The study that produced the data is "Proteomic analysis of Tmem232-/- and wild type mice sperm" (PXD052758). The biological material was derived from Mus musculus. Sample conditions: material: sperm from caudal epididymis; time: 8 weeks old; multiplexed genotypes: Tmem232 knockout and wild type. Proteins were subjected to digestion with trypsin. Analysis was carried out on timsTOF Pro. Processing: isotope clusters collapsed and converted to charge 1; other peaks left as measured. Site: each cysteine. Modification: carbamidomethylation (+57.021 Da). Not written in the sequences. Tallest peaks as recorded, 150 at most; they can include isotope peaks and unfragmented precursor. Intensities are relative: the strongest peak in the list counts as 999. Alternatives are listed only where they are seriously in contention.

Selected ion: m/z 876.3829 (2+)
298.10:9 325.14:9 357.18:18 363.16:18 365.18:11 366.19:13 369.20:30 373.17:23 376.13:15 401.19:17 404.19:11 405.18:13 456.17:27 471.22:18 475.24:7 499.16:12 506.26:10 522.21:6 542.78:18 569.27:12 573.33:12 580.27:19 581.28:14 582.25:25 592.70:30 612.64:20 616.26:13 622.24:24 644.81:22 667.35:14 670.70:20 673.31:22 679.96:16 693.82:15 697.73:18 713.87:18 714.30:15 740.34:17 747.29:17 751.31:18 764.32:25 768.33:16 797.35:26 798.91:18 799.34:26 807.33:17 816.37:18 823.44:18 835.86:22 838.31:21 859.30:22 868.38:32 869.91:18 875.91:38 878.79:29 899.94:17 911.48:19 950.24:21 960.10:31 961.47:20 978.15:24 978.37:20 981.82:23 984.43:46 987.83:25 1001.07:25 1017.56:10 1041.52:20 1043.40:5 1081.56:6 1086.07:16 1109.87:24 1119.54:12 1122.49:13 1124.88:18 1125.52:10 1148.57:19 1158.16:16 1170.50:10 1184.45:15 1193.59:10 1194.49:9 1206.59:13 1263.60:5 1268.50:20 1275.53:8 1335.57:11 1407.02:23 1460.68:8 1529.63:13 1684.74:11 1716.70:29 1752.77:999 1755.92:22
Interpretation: (pyro)-QIDQNWYEGEHHGR (90%)
Modified residues: cyclisation to pyroglutamate on the N-terminus
Formula: C76H102N24O25
Mass error: +3.7 ppm
Bonds covered: 5 of 13
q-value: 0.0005
From protein: Sorbin and SH3 domain-containing protein 1 (Sorbs1, Q62417)
Location: 1081-1094
Precursor neutral mass: 1750.751 Da
Order not shown by the fragments: Q1-I2, D3-N5, Y7-E10, H12-R14
Identified fragments:
369.20,y3
506.26,y4
582.25,b5
740.34,a6
751.31,b6-17
764.32,y12(2+)
768.33,b6
984.43,y8
1043.40,b8-17
1170.50,y9